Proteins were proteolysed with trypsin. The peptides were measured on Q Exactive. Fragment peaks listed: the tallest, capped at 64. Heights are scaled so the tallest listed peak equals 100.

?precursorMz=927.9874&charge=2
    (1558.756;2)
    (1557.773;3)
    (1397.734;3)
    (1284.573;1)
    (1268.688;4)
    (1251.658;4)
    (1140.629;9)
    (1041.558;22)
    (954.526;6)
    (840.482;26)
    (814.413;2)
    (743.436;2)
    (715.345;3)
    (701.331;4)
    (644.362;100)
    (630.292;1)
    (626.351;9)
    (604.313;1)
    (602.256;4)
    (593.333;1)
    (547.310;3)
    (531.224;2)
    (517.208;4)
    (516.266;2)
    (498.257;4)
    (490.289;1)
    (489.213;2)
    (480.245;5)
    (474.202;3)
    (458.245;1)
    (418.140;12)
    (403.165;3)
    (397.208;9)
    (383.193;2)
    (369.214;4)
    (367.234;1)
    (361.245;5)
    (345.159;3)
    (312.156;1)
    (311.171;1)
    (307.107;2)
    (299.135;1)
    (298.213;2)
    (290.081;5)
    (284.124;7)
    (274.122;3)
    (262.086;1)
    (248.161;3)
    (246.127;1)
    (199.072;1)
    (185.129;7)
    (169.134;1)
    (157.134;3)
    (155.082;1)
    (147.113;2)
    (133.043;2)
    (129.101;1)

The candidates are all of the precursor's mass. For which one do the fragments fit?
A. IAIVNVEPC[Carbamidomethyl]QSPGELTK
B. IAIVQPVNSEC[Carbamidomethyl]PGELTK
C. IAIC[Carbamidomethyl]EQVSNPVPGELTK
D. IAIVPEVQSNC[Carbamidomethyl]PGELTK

Option C.

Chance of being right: 0.99
Assigned peaks: 129.101 (y1-H2O), 133.043 (C(cam) immonium), 147.113 (y1), 155.082 (int. PG), 157.134 (a2), 185.129 (b2), 246.127 (int. IC[Carbamidomethyl]-CO), 248.161 (y2), 262.086 (int. C[Carbamidomethyl]E-CO), 274.122 (int. IC[Carbamidomethyl]), 284.124 (int. PGE), 290.081 (int. C[Carbamidomethyl]E), 298.213 (b3), 299.135 (int. SNP), 311.171 (int. NPV), 345.159 (int. AIC[Carbamidomethyl]), 361.245 (y3), 383.193 (int. VPGE), 397.208 (int. PGEL), 403.165 (int. IC[Carbamidomethyl]E), 418.140 (int. C[Carbamidomethyl]EQ), 458.245 (b4), 474.202 (int. AIC[Carbamidomethyl]E), 480.245 (int. PVPGE), 490.289 (y4), 498.257 (int. PGELT), 517.208 (int. C[Carbamidomethyl]EQV), 531.224 (int. IC[Carbamidomethyl]EQ), 547.310 (y5), 593.333 (int. PVPGEL), 626.351 (y6-H2O), 644.362 (y6), 715.345 (b6), 743.436 (y7), 814.413 (b7), 840.482 (y8), 954.526 (y9), 1041.558 (y10), 1140.629 (y11), 1251.658 (y12-NH3), 1268.688 (y12), 1397.734 (y13), 1557.773 (y14)